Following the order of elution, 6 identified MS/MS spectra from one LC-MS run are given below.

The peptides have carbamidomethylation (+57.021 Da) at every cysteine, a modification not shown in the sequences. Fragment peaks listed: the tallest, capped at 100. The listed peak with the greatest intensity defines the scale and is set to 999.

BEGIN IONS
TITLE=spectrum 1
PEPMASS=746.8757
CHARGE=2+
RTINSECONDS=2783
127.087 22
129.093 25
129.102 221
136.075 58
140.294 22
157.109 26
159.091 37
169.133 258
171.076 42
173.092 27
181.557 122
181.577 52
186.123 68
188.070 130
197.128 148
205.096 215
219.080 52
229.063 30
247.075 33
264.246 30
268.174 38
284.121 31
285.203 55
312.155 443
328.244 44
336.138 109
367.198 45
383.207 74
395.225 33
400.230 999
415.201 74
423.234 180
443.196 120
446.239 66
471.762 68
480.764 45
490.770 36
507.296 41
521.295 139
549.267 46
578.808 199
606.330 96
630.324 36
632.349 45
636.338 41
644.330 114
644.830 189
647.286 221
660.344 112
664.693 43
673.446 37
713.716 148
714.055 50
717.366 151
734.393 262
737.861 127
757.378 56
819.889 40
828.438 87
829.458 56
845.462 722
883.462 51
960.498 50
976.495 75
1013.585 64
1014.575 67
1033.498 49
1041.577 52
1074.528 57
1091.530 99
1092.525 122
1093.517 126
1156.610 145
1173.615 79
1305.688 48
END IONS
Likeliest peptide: RKDPYGKPVDMW picked at isotope +1
Certainty: 99%
Backbone bonds with an ion: 9 of 11; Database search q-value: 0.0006; Residues whose order the peaks leave open: R1-K2, P4-Y5
What each peak is: immonium Y = 136.075, immonium W = 159.091, PV-CO internal = 169.133, GK internal = 186.123, PV internal = 197.128, y1 = 205.096, DM-CO internal = 219.080, DM internal = 247.075, b2-NH3 = 268.174, b2 = 285.203, PVD internal = 312.155, y2 = 336.138, b3-NH3 = 383.207, b3 = 400.230, b7^2+ = 423.234, PVDM internal = 443.196, PYGK internal = 446.239, b8^2+ = 471.762, b9^2+ = 521.295, b10^2+ = 578.808, a5 = 632.349, b11^2+ = 644.330, b11^2+ isotope = 644.830, y5 = 647.286, b5 = 660.344, b6 = 717.366, prec-NH3^2+ = 737.861, b7-NH3 = 828.438, b7 = 845.462, a9 = 1013.585, b9 = 1041.577, y9 = 1092.525, b10 = 1156.610

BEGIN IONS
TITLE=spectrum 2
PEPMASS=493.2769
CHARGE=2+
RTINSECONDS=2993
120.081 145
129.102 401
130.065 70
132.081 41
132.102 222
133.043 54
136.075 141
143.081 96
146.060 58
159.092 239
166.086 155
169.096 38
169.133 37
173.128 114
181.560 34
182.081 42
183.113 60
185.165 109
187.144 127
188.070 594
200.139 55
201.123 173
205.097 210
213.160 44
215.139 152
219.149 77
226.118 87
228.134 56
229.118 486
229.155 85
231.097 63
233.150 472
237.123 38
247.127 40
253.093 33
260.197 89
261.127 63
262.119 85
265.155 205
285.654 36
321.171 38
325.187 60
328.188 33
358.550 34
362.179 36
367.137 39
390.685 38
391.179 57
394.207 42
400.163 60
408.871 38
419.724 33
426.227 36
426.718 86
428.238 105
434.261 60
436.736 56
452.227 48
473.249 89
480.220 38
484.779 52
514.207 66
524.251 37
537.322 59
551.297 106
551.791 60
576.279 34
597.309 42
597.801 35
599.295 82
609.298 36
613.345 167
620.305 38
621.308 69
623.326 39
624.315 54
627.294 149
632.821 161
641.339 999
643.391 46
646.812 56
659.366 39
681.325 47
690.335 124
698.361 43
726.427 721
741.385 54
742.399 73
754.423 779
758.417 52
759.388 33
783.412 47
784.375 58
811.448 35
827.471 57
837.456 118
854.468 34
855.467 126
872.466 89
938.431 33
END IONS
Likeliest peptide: LNDHFVKL
Certainty: 90%
Backbone bonds with an ion: 7 of 7; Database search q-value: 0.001; Residues whose order the peaks leave open: none
What each peak is: immonium F = 120.081, y1 = 132.102, a2 = 200.139, b2 = 228.134, y2 = 260.197, y7^2+ = 436.736, a4 = 452.227, b4 = 480.220, a5 = 599.295, b5 = 627.294, y5 = 643.391, y6-NH3 = 741.385, y6 = 758.417, b7 = 854.468, y7 = 872.466

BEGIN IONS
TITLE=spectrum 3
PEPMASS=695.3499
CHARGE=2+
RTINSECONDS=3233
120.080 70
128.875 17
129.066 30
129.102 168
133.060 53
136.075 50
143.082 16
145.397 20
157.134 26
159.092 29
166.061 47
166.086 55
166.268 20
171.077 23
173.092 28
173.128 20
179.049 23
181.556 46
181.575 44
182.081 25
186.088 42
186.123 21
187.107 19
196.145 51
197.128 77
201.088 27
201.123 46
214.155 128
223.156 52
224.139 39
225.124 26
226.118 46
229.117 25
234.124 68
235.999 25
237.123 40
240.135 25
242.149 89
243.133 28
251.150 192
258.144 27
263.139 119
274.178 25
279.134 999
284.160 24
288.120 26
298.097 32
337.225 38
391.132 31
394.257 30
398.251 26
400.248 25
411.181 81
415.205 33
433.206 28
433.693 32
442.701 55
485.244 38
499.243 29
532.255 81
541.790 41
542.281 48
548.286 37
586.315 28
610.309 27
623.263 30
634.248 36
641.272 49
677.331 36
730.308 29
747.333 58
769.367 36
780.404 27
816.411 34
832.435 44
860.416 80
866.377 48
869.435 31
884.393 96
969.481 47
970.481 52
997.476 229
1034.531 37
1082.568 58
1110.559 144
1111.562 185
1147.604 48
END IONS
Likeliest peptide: LHCTEKDLIPY picked at isotope +1
Certainty: 99%
Backbone bonds with an ion: 8 of 10; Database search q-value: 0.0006; Residues whose order the peaks leave open: L1-H2, T4-E5
What each peak is: immonium Y = 136.075, y1 = 182.081, DL-CO internal = 201.123, a2 = 223.156, DL internal = 229.117, EK-H2O internal = 240.135, b2 = 251.150, EK internal = 258.144, y2 = 279.134, HC internal = 298.097, b3 = 411.181, b7-H2O^2+ = 433.693, b7^2+ = 442.701, b8^2+ = 499.243, b5-H2O = 623.263, b5 = 641.272, b6 = 769.367, b7-H2O = 866.377, b7 = 884.393, a8 = 969.481, a8 isotope = 970.481, b8 = 997.476, a9 = 1082.568, b9 = 1110.559, b9 isotope = 1111.562

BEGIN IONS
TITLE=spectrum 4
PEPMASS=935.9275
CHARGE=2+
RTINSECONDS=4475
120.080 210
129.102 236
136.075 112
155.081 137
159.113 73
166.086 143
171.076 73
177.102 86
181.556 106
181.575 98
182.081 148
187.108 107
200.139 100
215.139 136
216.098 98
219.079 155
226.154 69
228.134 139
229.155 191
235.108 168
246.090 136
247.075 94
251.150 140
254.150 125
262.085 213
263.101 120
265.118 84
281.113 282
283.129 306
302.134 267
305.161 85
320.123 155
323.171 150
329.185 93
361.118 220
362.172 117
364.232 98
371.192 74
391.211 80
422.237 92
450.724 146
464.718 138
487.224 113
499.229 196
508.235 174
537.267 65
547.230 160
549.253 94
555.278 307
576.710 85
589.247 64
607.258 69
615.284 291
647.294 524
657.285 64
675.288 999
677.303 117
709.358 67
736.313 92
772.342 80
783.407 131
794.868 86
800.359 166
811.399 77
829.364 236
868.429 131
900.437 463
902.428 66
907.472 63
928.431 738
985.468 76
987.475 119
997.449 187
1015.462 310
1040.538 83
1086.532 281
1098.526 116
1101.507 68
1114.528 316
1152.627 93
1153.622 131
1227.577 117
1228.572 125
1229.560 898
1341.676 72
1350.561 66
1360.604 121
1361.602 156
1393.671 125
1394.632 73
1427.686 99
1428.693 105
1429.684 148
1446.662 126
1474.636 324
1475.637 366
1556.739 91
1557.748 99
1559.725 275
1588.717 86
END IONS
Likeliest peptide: CTERGAPGVSVDMNITY picked at isotope +1
Certainty: 95%
Backbone bonds with an ion: 13 of 16; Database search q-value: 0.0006; Residues whose order the peaks leave open: C1-T2, E3-R4, G5-A6
What each peak is: immonium Y = 136.075, y1 = 182.081, PGV internal = 254.150, b2 = 262.085, y2-H2O = 265.118, y2 = 283.129, SVD internal = 302.134, NIT internal = 329.185, DMN internal = 361.118, b9^2+ = 464.718, b10-H2O^2+ = 499.229, b10^2+ = 508.235, b4 = 547.230, b11-NH3^2+ = 549.253, PGVSVD internal = 555.278, b12^2+ = 615.284, a6 = 647.294, b6-H2O = 657.285, b6 = 675.288, b7 = 772.342, b8 = 829.364, a9 = 900.437, b9 = 928.431, b10-H2O = 997.449, b10 = 1015.462, a11 = 1086.532, b11 = 1114.528, b12 = 1229.560, b13 = 1360.604, b13 isotope = 1361.602, b14 = 1474.636, b14 isotope = 1475.637

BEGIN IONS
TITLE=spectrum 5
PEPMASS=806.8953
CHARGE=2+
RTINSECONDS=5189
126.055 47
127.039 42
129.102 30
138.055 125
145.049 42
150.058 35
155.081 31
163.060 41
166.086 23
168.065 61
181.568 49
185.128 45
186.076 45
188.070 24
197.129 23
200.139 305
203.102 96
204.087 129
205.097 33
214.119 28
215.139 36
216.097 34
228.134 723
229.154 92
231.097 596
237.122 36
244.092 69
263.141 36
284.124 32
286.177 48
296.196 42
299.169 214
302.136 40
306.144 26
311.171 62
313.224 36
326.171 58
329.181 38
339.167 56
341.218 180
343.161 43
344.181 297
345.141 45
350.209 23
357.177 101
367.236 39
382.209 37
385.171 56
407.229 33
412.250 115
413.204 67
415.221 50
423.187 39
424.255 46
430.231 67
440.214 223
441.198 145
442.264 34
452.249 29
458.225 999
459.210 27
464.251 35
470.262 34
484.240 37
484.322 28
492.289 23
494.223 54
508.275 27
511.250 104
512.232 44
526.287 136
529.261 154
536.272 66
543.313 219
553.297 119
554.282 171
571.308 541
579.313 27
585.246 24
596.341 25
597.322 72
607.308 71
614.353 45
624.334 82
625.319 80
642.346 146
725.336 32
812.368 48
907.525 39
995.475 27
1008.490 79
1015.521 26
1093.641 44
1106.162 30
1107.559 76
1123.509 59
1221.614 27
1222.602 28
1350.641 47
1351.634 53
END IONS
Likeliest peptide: NLSCIHSPVVNELM
Certainty: 99%
Backbone bonds with an ion: 7 of 13; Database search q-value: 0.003; Residues whose order the peaks leave open: N1-L2, S3-H6, P8-V9, N11-E12
What each peak is: y1 = 150.058, a2 = 200.139, b2 = 228.134, y2 = 263.141, b10^2+ = 554.282, b6 = 725.336, b7 = 812.368, b9 = 1008.490, b10 = 1107.559, b12 = 1350.641, b12 isotope = 1351.634

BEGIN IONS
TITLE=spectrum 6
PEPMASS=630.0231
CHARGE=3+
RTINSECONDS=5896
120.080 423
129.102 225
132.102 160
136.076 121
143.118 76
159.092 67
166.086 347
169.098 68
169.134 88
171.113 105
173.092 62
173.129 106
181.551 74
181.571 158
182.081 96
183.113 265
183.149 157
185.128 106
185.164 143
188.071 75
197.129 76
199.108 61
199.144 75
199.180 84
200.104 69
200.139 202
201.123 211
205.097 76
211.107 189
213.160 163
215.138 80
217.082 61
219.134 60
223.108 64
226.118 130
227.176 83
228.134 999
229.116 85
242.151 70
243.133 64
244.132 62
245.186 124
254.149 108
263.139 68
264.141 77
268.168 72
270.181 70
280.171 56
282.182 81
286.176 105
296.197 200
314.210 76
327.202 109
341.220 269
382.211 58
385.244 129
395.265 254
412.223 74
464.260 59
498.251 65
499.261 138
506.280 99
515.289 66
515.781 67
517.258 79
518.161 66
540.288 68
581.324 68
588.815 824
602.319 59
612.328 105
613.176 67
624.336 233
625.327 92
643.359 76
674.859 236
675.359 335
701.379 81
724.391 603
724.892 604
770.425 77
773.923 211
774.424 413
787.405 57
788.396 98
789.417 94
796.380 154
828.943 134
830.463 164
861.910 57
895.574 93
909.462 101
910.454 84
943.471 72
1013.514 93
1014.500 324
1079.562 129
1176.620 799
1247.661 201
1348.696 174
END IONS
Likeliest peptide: LNLVVTAPGLIKRDACF picked at isotope +1
Certainty: 99%
Backbone bonds with an ion: 10 of 16; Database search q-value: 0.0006; Residues whose order the peaks leave open: L1-N2, G9-L10, K12-C16
What each peak is: immonium F = 120.080, GL-CO internal = 143.118, y1 = 166.086, AP internal = 169.098, GL internal = 171.113, TA internal = 173.092, VT-CO internal = 173.129, VT-H2O internal = 183.113, LV-CO internal = 185.164, VV internal = 199.144, LI-CO internal = 199.180, a2 = 200.139, VT internal = 201.123, b2-NH3 = 211.107, LV internal = 213.160, APG internal = 226.118, LI internal = 227.176, b2 = 228.134, PGL internal = 268.168, NLV internal = 327.202, b3 = 341.220, y9^2+ = 540.288, y10^2+ = 588.815, y11^2+ = 624.336, y12^2+ = 674.859, y12^2+ isotope = 675.359, y13^2+ = 724.391, y13^2+ isotope = 724.892, y14^2+ = 773.923, y14^2+ isotope = 774.424, y6 = 796.380, y15^2+ = 830.463, y7 = 909.462, y9 = 1079.562, y10 = 1176.620, y11 = 1247.661, y12 = 1348.696

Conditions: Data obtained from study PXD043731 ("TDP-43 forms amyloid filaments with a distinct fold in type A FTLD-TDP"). Source species: Homo sapiens. Digestion protease: chymotrypsin. Mass spectrometer Orbitrap Eclipse, fragmentation HCD.